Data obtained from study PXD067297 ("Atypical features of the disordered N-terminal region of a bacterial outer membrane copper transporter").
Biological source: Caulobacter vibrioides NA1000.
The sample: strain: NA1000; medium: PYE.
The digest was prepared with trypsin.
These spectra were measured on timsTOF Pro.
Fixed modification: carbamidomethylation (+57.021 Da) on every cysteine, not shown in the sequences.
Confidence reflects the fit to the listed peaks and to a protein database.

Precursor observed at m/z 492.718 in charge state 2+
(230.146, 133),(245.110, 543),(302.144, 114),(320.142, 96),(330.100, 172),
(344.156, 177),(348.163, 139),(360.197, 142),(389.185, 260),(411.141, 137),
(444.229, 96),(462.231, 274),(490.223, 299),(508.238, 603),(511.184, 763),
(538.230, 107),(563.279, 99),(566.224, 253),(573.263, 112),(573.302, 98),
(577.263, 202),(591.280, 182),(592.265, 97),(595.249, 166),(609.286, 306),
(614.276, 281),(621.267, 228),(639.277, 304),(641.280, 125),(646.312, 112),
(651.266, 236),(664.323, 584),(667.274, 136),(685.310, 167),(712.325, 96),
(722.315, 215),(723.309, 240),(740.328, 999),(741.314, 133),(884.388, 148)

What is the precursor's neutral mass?
983.421 Da, from (m/z − 1.00728) × 2.

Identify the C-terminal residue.
The residue is glutamate (E).

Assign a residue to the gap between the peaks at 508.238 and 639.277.
The gap comes to 131.039. The residue that fits is methionine (M), residue mass 131.040.

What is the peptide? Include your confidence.
TKYDMTPE
P(correct): 0.95

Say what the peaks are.
230.146 [b2], 245.110 [y2], 320.142 [b5^2], 490.223 [b4-H2O], 508.238 [b4], 511.184 [internal YDMT], 538.230 [internal KYDM], 621.267 [b5-H2O], 639.277 [b5], 712.325 [a6], 722.315 [b6-H2O], 723.309 [b6-NH3], 740.328 [b6]

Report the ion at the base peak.
mz=740.328; ion=b6; description=the first 6 residues (TKYDMT), charge 1+

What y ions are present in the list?
y2.

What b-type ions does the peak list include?
b2, b4, b5 and b6.

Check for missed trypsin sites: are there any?
1 missed, following K2.